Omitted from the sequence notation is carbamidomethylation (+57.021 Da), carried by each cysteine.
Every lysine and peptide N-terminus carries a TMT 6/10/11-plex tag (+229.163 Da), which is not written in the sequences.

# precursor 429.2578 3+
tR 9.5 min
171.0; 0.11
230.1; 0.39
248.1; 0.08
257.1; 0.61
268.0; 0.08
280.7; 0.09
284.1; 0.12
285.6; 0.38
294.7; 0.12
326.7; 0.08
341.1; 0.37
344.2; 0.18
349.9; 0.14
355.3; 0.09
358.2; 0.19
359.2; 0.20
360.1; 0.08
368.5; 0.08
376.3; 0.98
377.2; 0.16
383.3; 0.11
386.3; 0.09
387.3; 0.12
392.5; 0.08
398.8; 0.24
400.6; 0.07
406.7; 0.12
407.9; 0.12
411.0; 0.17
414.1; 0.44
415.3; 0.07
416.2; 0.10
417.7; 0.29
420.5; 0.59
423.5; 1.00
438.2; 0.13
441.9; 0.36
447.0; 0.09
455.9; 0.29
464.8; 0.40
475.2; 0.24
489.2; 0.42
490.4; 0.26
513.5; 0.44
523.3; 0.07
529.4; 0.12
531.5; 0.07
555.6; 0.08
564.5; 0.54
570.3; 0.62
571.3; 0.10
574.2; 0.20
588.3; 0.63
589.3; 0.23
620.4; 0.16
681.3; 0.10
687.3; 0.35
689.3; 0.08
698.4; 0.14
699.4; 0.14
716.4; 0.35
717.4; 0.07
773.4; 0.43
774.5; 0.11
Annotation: y1 +K (376.3), y3 +GH (570.3), y4 +Q (698.4), y6^2+ +MV (464.8), b1 +Q (358.2), b2 +M (489.2), b3 +V (588.3), b4 +Q (716.4), b5 +G (773.4), b5^2+ (387.3), b6^2+ +H (455.9), y4^2+ or b4-18^2+ (349.9), b4^2+ or y1-17 (359.2), precursor-18^3+ (423.5), y1 isotope (377.2), b3 isotope (589.3), b4 isotope (717.4), b5 isotope (774.5)
Peptide call: QMVQGHK
Certainty: high, 99%
PTMs: only the fixed ones; Precursor error: +10.7 ppm; Share of listed intensity explained: 42%; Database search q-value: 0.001; Observed mass: 1284.752 Da

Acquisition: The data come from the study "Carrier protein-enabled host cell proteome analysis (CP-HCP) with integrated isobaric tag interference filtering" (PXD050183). Species sampled: Escherichia coli. The proteins were cleaved with trypsin. Tandem mass spectra were obtained on Orbitrap Fusion by means of CID fragmentation. Low-resolution MS/MS; allow 0.5 m/z on fragment masses.